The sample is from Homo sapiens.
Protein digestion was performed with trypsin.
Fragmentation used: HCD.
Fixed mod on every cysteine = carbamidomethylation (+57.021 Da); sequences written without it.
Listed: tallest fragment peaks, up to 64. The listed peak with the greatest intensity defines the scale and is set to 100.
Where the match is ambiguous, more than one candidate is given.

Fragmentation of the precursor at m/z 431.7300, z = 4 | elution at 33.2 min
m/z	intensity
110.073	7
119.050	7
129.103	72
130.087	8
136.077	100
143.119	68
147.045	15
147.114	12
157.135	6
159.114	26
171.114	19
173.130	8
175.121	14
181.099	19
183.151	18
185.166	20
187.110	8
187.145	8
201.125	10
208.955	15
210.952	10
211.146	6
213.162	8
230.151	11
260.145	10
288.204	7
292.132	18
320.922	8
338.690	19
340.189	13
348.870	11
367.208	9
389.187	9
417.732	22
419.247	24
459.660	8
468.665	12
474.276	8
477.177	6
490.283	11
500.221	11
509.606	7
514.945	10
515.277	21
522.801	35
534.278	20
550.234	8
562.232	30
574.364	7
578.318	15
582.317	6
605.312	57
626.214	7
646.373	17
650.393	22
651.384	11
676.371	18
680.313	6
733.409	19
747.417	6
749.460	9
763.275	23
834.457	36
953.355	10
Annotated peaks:
- y1 +R, 175.12
- y2 +L, 288.20
- y3 +M, 419.25
- y4 +D, 534.28
- y5 +A, 605.31
- y6 +K, 733.41
- y6(2+), 367.21
- y7 +T, 834.46
- y7(2+), 417.73
- y8(2+) +I, 474.28
- y9(2+) +P, 522.80
- y9(3+), 348.87
- b2 +YQ, 292.13
- b5 +MKE, 680.31
- b6(2+) +P, 389.19
- y10-H2O(2+), 578.32
- int. EPI, 340.19
- imm. Y, 136.08
Putative peptide: YQMKEPITKADMLR
Probability correct: 0.99
Monoisotopic mass: 1722.8797 Da | Precursor mass error: +6.5 ppm | Bond coverage: 10 of 13 | Observed mass: 1722.891 Da | Residues the ladder does not order: Y1-Q2, M3-E5